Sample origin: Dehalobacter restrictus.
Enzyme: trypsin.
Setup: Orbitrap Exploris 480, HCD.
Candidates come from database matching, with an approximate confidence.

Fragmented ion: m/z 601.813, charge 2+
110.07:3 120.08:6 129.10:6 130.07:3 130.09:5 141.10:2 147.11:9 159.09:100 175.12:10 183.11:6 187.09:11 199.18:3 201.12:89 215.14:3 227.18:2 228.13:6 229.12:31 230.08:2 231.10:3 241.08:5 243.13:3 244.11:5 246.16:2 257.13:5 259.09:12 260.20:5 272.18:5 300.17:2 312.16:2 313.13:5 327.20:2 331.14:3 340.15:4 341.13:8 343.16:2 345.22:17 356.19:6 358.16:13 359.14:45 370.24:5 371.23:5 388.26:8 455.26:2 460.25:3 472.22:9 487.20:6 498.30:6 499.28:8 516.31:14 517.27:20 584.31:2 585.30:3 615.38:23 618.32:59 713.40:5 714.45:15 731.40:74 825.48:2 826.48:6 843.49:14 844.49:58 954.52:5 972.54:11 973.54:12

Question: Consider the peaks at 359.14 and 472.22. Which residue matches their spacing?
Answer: Taking the difference yields 113.08, in agreement with leucine or isoleucine (L/I), residue mass 113.08.

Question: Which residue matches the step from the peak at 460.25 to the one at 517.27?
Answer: Measured gap 57.02 versus residue mass 57.02: a match to glycine (G).

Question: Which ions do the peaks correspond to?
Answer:
y(1) +R	175.12
y(2) +A	246.16
y(3) +V	345.22
y(4) +D	460.25
y(5) +G	517.27
y(6) +T	618.32
y(7) +L	731.40
y(8) +L	844.49
b(3) +DGW	359.14
b(4) +L	472.22
b(5) +L	585.30
y(7)-H2O	713.40
y(8)-H2O	826.48
b(3)-H2O	341.13
a(3)	331.14
int(LL-CO)	199.18
int(LT)	215.14
int(LL)	227.18
int(GW)	244.11
int(WL-CO)	272.18
int(WL)	300.17
int(GDVA)	343.16
imm. W	159.09

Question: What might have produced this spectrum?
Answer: DGWLLTGDVAR (confident)
Probable co-eluting peptide: DLEEVVQQLK [z=2] - y(1) 147.11, b(2) 229.12, y(2) 260.20, b(3) 358.16, y(3) 388.26, b(4) 487.20, y(4) 516.31, y(5) 615.38, y(6) 714.45, y(7) 843.49, y(8) 972.54